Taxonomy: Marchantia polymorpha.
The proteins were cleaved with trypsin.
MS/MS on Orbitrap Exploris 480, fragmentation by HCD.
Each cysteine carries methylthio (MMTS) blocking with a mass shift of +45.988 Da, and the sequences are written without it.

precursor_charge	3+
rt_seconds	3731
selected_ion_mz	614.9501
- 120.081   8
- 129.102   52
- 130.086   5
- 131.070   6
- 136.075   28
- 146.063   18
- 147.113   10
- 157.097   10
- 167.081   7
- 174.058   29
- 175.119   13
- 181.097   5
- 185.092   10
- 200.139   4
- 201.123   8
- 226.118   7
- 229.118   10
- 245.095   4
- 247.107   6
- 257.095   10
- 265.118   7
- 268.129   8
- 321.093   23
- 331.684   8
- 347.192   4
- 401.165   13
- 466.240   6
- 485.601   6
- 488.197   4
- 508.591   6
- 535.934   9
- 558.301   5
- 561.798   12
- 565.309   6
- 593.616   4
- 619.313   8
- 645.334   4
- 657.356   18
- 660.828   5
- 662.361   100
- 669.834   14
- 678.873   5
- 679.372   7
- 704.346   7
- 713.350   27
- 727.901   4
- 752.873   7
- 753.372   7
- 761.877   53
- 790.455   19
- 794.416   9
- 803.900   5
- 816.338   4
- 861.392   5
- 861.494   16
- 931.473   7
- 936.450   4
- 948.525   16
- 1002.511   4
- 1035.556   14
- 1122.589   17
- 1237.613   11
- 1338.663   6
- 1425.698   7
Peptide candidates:
  [Acetyl]-MM[Oxidation]PSTDSSSAKPYNLR	probable
  [Acetyl]-M[Oxidation]MPSTDSSSAKPYNLR	unlikely
The doubt is over which residue is modified.
Molecular formula: C76H123N21O28S2
Calculated monoisotopic mass: 1841.8288 Da
Share of listed intensity explained: 69%
Cleavages seen: 13 of 15
Protein's organism: Marchantia polymorpha
Residues the ladder does not order: Y13-L15
Ion assignments, assuming the first: 136.08: imm(Y); 146.06: a1; 157.10: int(PS-CO); 167.08: int(PS-H2O); 174.06: b1; 175.12: y1; 185.09: int(PS); 200.14: int(AK); 245.10: int(M[Oxidation]P); 257.10: b2-CH4SO; 321.09: b2; 331.68: y5++; 401.17: int(PSTD); 488.20: int(PSTDS); 561.80: y10++; 565.31: y4; 593.62: parent-CH4SO+++; 619.31: y11++; 645.33: y5-NH3; 660.83: y12-H2O++; 662.36: y5; 669.83: y12++; 704.35: y13-H2O++; 713.35: y13++; 752.87: y14-H2O++; 753.37: y14-H2O++ isotope; 761.88: y14++; 790.46: y6; 861.49: y7; 948.53: y8; 1035.56: y9; 1122.59: y10; 1237.61: y11; 1338.66: y12; 1425.70: y13